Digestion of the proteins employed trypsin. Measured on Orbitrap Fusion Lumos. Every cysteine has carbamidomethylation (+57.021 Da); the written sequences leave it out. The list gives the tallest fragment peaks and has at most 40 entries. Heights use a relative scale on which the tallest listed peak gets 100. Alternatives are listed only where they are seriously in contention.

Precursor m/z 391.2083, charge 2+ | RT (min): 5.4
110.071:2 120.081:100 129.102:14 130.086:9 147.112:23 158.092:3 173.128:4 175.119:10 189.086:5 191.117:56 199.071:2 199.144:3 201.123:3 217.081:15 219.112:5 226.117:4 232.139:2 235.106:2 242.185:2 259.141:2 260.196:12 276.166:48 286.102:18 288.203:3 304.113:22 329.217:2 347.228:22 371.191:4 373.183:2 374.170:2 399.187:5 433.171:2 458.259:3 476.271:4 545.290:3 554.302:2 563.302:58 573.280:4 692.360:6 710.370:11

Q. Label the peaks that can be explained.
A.
147.112: y1 +K
260.196: y2 +L
347.228: y3 +S
476.271: y4 +E
563.302: y5 +S
710.370: y6 +F
219.112: b2 +AF
129.102: y1-H2O
130.086: y1-NH3
242.185: y2-H2O
329.217: y3-H2O
458.259: y4-H2O
545.290: y5-H2O
692.360: y6-H2O
191.117: a2
173.128: internal SL-CO
189.086: internal SE-CO
199.071: internal SE-H2O
201.123: internal SL
217.081: internal SE
235.106: internal FS
286.102: internal SES-H2O
304.113: internal SES
120.081: F immonium

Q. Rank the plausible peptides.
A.
  AFSESLK (near certain, 99%)